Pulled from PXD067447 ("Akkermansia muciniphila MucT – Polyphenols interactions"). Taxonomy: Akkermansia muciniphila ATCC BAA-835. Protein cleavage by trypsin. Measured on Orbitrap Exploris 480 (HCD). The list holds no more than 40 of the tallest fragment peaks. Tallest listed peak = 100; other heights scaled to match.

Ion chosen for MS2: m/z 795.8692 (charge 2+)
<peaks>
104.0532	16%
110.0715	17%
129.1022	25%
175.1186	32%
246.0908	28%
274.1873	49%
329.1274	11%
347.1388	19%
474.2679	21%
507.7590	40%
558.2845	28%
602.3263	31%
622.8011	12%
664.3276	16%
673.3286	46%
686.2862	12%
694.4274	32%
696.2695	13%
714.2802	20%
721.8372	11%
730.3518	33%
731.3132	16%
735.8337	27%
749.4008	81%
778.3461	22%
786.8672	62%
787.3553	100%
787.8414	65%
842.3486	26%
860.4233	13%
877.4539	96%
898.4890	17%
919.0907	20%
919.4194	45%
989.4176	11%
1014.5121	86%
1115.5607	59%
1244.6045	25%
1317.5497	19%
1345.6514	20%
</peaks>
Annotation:
ion	m/z
M immonium	104.0532
H immonium	110.0715
y1	175.1186
b2	246.0908
y2	274.1873
b3-H2O	329.1274
b3	347.1388
y4	474.2679
y8^2	507.7590
y9^2	558.2845
y5	602.3263
y10^2	622.8011
y11-H2O^2	664.3276
y11^2	673.3286
y12-NH3^2	721.8372
y12^2	730.3518
y6	749.4008
precursor-H2O^2	786.8672
precursor-NH3^2	787.3553
b7	842.3486
y7-NH3	860.4233
y7	877.4539
b8	989.4176
y8	1014.5121
y9	1115.5607
y10	1244.6045
b11	1317.5497
y11	1345.6514
Leading candidate: MNTETHQFQAEVR (prob. 99%)
Chemical formula: C66H103N21O23S; Precursor mass error: -1.1 ppm; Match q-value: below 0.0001; Protein: Chaperone protein HtpG (htpG, B2UP42); Neutral mass: 1589.724 Da